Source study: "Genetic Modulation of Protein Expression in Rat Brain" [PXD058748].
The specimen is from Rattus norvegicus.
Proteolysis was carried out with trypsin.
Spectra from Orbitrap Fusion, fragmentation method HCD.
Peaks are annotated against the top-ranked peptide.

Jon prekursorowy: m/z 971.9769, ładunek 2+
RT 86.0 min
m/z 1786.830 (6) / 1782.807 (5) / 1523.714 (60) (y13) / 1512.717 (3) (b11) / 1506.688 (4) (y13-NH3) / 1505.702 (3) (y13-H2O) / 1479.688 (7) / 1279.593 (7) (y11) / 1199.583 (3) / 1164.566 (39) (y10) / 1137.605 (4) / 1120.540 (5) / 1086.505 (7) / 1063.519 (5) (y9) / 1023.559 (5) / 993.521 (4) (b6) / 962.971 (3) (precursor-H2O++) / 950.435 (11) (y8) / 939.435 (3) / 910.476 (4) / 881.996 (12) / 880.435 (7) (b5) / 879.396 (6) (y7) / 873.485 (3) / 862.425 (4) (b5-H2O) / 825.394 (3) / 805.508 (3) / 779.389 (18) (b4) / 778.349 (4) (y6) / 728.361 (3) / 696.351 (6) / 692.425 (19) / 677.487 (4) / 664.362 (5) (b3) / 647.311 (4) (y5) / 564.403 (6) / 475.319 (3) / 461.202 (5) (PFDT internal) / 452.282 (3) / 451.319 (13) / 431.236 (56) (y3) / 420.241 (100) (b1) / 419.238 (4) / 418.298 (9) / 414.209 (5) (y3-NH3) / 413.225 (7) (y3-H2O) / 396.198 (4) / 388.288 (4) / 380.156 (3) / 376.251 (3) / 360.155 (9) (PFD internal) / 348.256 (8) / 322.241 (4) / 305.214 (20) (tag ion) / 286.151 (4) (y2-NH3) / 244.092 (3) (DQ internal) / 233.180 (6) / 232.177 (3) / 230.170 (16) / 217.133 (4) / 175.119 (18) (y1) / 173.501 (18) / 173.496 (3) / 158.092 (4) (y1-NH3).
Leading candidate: [TMTpro]-DPFDTLATMTDQQR
How sure: 99%
Modified residues: a TMTpro tag on the N-terminus
Theoretical neutral mass: 1941.9427 Da
Mass error: -1.8 ppm
Explained intensity: 66%
Cleavages seen: 10 of 13
Protein's organism: Rattus norvegicus
Observed mass: 1941.939 Da
Order taken from the database: P2-F3, T10-D11